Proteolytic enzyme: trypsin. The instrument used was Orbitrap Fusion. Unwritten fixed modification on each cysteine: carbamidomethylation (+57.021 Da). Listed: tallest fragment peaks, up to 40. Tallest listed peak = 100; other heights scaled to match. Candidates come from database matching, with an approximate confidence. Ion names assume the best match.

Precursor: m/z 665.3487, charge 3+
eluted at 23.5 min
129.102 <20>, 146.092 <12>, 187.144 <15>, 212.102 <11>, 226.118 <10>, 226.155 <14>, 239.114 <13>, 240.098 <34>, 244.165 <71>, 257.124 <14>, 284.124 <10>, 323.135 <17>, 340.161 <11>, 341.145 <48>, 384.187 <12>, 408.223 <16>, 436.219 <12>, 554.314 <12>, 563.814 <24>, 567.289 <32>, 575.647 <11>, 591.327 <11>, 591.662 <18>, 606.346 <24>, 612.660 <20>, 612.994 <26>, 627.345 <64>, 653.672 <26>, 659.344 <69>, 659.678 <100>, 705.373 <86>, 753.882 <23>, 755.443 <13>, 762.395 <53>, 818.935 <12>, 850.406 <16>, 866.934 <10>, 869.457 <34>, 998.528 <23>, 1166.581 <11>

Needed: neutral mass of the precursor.
That works out to 1993.024 Da: (m/z − 1.00728) × 3.

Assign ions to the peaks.
129.102 = y1-H2O, 212.102 = internal NP, 226.118 = internal PQ, 226.155 = y2-H2O, 239.114 = b2-H2O, 240.098 = b2-NH3, 244.165 = y2, 257.124 = b2, 284.124 = internal PAD, 340.161 = b3-H2O, 341.145 = b3-NH3, 384.187 = internal PQSA, 563.814 = y10 2+, 567.289 = b5-H2O, 627.345 = y6, 659.344 = p-H2O 3+, 659.678 = p-NH3 3+, 705.373 = y13 2+, 753.882 = y14-NH3 2+, 755.443 = y7, 762.395 = y14 2+, 818.935 = y15 2+, 850.406 = b8-H2O, 866.934 = b16-H2O 2+, 869.457 = y16 2+, 998.528 = y9

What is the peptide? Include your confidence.
QQTINPADKNEKPQSAPK (99%)